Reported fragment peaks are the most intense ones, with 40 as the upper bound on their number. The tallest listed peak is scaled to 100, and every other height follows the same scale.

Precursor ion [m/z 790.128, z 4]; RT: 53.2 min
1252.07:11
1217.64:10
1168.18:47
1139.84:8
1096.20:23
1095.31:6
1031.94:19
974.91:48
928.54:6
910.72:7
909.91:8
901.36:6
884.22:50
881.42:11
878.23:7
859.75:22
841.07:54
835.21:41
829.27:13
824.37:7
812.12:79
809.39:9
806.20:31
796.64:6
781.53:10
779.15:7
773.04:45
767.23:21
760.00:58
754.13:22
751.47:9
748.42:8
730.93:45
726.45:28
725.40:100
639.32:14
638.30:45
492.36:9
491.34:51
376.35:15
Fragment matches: 376.35: y1, 491.34: y2, 638.30: y3, 725.40: y4, 824.37: y5, 881.42: y6, 829.27: y13++, 809.39: b4, 751.47: b10++, 859.75: b12++, 909.91: b13++, 974.91: b14++, 1031.94: b15++, 1095.31: b16++, 492.36: y2 isotope, 639.32: y3 isotope, 726.45: y4 isotope
Best hit: [TMT6plex]-MWFDNQIHEADTTENQSGVSFDK[TMT6plex], probability 99%
Formula: C132[13C]8H207N33[15N]2O46S | Calculated mass: 3156.4864 Da | Intensity explained: 41% | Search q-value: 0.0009 | Source protein: Sodium/potassium-transporting ATPase subunit alpha-1 (ATP1A1, P05023) | Position in protein: 391-413 | Termini: one end was not made by the enzyme

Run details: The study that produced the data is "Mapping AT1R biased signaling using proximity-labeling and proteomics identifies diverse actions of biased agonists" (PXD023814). This one is from Homo sapiens. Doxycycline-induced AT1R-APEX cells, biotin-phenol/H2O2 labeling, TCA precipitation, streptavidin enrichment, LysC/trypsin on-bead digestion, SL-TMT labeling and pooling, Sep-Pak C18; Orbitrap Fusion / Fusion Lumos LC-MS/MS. Sample conditions: material: cells (streptavidin-enriched proximity-labeled proteins); genotype: doxycycline-inducible AT1R-APEX overexpression; extract: biotin-streptavidin enrichment; method: TMT multiplexed labeling, Orbitrap. The digest was prepared with trypsin. The fragmentation method was CID. MS2 resolution: low (0.5 m/z tolerance).